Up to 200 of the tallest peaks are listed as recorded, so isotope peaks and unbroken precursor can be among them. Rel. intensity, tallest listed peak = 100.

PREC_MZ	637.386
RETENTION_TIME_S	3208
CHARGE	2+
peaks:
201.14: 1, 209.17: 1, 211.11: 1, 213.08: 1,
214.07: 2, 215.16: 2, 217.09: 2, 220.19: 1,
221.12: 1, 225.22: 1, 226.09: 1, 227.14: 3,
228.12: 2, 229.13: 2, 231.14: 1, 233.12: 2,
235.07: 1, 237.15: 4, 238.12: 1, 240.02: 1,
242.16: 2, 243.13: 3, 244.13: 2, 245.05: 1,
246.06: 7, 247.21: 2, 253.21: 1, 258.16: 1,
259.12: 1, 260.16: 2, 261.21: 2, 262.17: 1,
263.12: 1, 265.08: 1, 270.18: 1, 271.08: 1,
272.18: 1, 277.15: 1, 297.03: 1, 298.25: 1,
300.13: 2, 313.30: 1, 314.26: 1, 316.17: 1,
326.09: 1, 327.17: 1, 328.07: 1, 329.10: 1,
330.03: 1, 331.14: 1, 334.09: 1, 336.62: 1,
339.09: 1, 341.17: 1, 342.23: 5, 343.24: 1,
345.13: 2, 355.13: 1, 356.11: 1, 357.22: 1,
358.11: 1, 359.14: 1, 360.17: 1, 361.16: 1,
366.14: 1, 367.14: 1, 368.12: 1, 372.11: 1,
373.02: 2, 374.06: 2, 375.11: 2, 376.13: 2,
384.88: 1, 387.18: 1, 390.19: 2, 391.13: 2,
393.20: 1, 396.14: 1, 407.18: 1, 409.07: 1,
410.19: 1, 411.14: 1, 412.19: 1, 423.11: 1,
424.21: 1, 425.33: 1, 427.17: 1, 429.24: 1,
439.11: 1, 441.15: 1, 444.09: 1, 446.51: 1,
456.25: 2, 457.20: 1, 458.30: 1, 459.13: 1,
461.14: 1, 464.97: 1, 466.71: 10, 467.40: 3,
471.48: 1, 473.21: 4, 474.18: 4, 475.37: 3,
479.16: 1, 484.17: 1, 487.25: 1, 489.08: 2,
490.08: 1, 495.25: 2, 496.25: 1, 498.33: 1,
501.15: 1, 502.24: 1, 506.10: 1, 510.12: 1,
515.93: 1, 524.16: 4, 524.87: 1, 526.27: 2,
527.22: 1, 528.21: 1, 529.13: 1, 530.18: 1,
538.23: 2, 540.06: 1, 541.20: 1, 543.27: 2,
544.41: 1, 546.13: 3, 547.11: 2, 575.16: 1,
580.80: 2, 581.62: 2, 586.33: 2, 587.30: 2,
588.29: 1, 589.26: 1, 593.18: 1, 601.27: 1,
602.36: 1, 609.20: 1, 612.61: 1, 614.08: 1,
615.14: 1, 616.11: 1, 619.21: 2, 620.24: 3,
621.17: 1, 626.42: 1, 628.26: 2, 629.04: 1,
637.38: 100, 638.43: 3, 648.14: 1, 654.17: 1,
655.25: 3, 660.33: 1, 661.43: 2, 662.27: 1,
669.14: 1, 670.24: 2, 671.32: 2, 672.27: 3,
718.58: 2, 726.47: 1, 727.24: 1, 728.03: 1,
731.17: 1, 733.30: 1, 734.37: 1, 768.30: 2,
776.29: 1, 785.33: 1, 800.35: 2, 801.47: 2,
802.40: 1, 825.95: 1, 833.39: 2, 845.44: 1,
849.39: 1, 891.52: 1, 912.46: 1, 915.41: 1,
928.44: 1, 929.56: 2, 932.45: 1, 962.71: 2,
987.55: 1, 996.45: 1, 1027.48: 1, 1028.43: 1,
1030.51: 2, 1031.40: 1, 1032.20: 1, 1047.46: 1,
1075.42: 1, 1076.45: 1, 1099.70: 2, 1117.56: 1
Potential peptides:
#1 LLDFIEVLRR	secure
Modified residues: none | Elemental formula: C59H100N16O15 | Calculated monoisotopic mass: 1272.7554 Da | Intensity explained: 9% | Order not shown by the fragments: V7-L8
Matched peaks:
209.17  b2-H2O
227.14  b2
331.14  y2
342.23  b3
466.71  y7++
524.16  y8++
543.27  y4
544.41  y4 isotope
602.36  b5
672.27  y5
785.33  y6
932.45  y7
1047.46  y8
1099.70  b9

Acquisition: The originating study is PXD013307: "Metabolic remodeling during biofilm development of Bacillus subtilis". Sample from Bacillus subtilis subsp. subtilis NCIB 3610 = ATCC 6051 = DSM 10. Recorded for this sample: strain: NCIB 3610; material: pellicle biofilm cells; time: 28 h. The digesting enzyme was trypsin. Peptides were fragmented with HCD. Fragment tolerance: 0.5 m/z.